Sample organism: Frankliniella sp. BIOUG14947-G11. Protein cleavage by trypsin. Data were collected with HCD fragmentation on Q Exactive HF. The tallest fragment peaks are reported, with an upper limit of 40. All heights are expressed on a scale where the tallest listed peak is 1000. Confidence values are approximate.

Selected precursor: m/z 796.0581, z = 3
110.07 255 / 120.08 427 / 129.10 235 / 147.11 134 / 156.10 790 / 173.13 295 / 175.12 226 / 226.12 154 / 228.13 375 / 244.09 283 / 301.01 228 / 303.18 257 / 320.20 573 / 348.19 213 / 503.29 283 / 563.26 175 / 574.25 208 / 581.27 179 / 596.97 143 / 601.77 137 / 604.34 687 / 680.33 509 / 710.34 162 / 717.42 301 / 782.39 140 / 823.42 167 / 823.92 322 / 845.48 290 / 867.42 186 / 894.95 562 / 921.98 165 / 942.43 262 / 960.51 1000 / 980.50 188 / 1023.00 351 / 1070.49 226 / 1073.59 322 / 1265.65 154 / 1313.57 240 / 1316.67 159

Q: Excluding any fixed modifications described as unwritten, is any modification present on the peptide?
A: Yes, it has lactylation on K17.

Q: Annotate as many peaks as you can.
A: 175.12 = y(1)+ | 303.18 = y(2)+ | 503.29 = y(3)+ | 604.34 = y(4)+ | 717.42 = y(5)+ | 845.48 = y(6)+ | 960.51 = y(7)+ | 1073.59 = y(8)+ | 1316.67 = y(10)+ | 581.27 = b(5)+ | 680.33 = b(6)+ | 942.43 = b(8)+ | 1070.49 = b(9)+ | 1313.57 = b(11)+ | 563.26 = b(5)-H2O+ | 244.09 = internal-QD | 110.07 = Imm-H | 120.08 = Imm-F

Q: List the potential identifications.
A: HQESVVDFQDQIDQLTK[+72.0211]QR
Confidence: 90%

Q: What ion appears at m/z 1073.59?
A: The m/z 1073.59 peak is y(8)+, meaning the last 8 residues (IDQLTKQR), charge 1+.